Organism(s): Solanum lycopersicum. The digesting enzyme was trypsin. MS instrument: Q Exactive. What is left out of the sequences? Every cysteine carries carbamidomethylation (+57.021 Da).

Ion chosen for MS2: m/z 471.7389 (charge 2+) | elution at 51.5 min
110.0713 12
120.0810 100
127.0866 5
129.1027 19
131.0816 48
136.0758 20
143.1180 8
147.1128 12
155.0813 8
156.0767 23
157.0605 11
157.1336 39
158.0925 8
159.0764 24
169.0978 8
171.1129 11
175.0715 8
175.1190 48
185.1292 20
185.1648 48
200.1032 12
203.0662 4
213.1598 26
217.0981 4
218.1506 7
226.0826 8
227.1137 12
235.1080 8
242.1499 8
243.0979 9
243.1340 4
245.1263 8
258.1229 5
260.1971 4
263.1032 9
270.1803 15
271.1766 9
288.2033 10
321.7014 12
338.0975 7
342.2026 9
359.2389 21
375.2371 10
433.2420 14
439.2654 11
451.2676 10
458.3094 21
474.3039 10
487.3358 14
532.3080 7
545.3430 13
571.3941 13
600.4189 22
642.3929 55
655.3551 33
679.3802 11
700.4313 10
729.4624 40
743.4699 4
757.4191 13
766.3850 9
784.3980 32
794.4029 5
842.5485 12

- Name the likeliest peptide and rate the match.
  SAEGFYIR
Conf.: very strong, 99%

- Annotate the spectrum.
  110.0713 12 ?
120.0810 100 Imm-F
127.0866 5 ?
129.1027 19 ?
131.0816 48 a2+
136.0758 20 Imm-Y
143.1180 8 ?
147.1128 12 ?
155.0813 8 ?
156.0767 23 ?
157.0605 11 ?
157.1336 39 ?
158.0925 8 y1-NH3+
159.0764 24 b2+
169.0978 8 ?
171.1129 11 ?
175.0715 8 ?
175.1190 48 y1+
185.1292 20 ?
185.1648 48 ?
200.1032 12 ?
203.0662 4 ?
213.1598 26 ?
217.0981 4 ?
218.1506 7 ?
226.0826 8 ?
227.1137 12 ?
235.1080 8 ?
242.1499 8 ?
243.0979 9 ?
243.1340 4 ?
245.1263 8 ?
258.1229 5 ?
260.1971 4 ?
263.1032 9 ?
270.1803 15 ?
271.1766 9 y2-NH3+
288.2033 10 y2+
321.7014 12 ?
338.0975 7 ?
342.2026 9 ?
359.2389 21 ?
375.2371 10 ?
433.2420 14 ?
439.2654 11 ?
451.2676 10 y3+
458.3094 21 ?
474.3039 10 ?
487.3358 14 ?
532.3080 7 ?
545.3430 13 ?
571.3941 13 ?
600.4189 22 ?
642.3929 55 ?
655.3551 33 y5+
679.3802 11 ?
700.4313 10 ?
729.4624 40 ?
743.4699 4 ?
757.4191 13 ?
766.3850 9 y6-H2O+
784.3980 32 y6+
794.4029 5 ?
842.5485 12 ?
Likely interfering peptide: ENELVALR, 2+, precursor 472.26. Ions: y3+ 359.2389, y4+ 458.3094, y5+ 571.3941, y6+ 700.4313